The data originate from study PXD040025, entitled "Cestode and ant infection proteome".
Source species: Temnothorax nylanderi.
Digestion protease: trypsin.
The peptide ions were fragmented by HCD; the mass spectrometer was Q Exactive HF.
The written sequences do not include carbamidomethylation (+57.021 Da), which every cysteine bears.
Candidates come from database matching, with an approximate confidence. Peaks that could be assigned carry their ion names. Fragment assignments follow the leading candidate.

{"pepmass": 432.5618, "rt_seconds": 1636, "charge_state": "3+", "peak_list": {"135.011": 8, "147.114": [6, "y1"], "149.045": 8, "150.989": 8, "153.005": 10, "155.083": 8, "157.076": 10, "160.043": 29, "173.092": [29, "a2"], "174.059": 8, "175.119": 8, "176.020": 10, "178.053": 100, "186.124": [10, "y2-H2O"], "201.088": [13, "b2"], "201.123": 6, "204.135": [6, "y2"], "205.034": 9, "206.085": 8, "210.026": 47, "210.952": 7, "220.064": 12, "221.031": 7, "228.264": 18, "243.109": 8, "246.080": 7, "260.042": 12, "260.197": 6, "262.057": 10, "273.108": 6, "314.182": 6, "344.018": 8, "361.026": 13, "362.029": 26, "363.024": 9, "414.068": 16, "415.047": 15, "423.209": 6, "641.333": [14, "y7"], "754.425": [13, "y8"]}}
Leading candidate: AEGANVIAHGATGK - 90%
Molecular formula: C54H90N18O19
Share of listed intensity explained: 16%
Cleavages seen: 5 of 13
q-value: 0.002
Observed mass: 1294.664 Da